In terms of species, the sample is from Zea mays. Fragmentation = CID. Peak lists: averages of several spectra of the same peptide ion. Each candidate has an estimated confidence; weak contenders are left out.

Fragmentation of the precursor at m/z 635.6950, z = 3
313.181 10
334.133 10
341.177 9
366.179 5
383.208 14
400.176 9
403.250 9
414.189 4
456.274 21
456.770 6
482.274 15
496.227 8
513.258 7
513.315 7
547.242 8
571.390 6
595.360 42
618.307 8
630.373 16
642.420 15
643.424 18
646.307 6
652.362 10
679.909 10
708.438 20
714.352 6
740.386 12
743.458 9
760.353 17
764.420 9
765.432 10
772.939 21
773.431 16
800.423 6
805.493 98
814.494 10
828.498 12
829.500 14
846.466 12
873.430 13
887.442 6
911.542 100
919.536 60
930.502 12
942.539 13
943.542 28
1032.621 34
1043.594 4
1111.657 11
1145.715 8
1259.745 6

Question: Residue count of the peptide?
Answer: 18 residues long.

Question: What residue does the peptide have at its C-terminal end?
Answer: Arginine, symbol R.

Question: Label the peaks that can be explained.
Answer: y3 +HAR at 383.208; y4 +V at 482.274; y5 +L at 595.360; y6 +I at 708.438; y7 +P at 805.493; y7^2+ at 403.250; y8 +N at 919.536; y9 +L at 1032.621; y10 +L at 1145.715; y11 +N at 1259.745; y11^2+ at 630.373; y12^2+ +V at 679.909; y14^2+ +GE at 772.939; y15^2+ +F at 846.466; b6 at 547.242; b7 +V at 646.307; b8 +N at 760.353; b9 +L at 873.430; y3-NH3 at 366.179; y14-NH3^2+ at 764.420; a7 at 618.307; int FGE at 334.133; int GEVN at 400.176; y14^2+ isotope at 773.431

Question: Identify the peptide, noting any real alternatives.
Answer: AAAFGEVNLLNPILVHAR (99%)

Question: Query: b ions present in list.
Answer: b6, b7, b8 and b9.

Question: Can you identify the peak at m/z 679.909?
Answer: For m/z 679.909, the assignment is y12^2+: the last 12 residues (VNLLNPILVHAR), charge 2+.

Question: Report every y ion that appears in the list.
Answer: y3, y4, y5, y6, y7, y8, y9, y10, y11, y12, y14 and y15.